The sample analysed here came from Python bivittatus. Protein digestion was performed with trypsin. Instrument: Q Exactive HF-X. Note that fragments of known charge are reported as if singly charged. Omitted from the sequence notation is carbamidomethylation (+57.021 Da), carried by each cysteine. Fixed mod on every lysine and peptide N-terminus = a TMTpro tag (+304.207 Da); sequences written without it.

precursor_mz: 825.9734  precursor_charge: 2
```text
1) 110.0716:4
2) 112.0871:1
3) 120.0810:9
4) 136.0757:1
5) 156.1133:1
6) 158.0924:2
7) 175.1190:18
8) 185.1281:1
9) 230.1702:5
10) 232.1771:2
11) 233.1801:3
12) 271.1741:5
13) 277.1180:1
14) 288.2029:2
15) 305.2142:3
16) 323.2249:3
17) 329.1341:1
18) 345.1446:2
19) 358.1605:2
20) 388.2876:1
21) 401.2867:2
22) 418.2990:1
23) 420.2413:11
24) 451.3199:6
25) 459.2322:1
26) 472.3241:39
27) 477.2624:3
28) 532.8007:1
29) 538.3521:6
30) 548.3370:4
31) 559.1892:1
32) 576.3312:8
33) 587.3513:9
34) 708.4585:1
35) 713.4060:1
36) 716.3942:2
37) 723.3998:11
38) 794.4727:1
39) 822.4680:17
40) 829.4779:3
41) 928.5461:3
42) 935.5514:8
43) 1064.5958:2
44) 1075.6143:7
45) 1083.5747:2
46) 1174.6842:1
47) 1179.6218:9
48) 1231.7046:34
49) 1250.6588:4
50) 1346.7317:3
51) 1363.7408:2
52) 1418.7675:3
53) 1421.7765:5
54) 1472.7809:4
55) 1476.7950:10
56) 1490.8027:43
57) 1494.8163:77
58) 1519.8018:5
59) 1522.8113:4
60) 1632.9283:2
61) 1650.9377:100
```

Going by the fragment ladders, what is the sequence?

Given a precursor m/z of 825.9734 and a charge of 2+, the neutral mass equals 1649.932 Da.

From a start of water plus a proton (19.018), the y ions read from the C-terminal end:
y1 175.1190: +156.1012 = R
y2 288.2029: +113.0839 = L/I
y3 401.2867: +113.0838 = L/I
y4 472.3241: +71.0374 = A
y5 587.3513: +115.0272 = D
y6 716.3942: +129.0429 = E
y7 829.4779: +113.0837 = L/I
y8 928.5461: +99.0682 = V
y9 1075.6143: +147.0682 = F
y10 1174.6842: +99.0699 = V
y11 1231.7046: +57.0204 = G
Final y -> MH+: 419.23 = D with the terminal +304.21

From the N-terminus, the b series, with one proton (1.007) as its origin:
b1 420.2413: +419.2340 = D with the terminal +304.21
b2 477.2624: +57.0211 = G
b3 576.3312: +99.0688 = V
b4 723.3998: +147.0686 = F
b5 822.4680: +99.0682 = V
b6 935.5514: +113.0834 = L/I
b7 1064.5958: +129.0444 = E
b8 1179.6218: +115.0260 = D
b9 1250.6588: +71.0370 = A
b10 1363.7408: +113.0820 = L/I
Last b ion to whole peptide (MH+, less water): 269.19 = maybe L/I + R; order not shown

The spectrum is assigned to DGVFVLEDALLR, calculated mass 1649.931 Da. Telling L from I takes more than these masses.

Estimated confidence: firm, 99%
Peak annotations: 1650.94 [precursor], 472.32 [y4], 1231.70 [y11], 175.12 [y1], 822.47 [b5], 420.24 [b1], 723.40 [b4], 1179.62 [b8], 120.08 [imm. F], 587.35 [y5], 576.33 [b3], 935.55 [b6], 1075.61 [y9], 271.17 [y2-NH3], 1250.66 [b9], 548.34 [a3], 477.26 [b2], 928.55 [y8], 829.48 [y7], 305.21 [tag ion], 358.16 [int(LED)], 1363.74 [b10], 1064.60 [b7], 401.29 [y3], 288.20 [y2], 716.39 [y6], 158.09 [y1-NH3], 1174.68 [y10], 794.47 [a5], 112.09 [imm. R-NH3], 185.13 [int(AL)]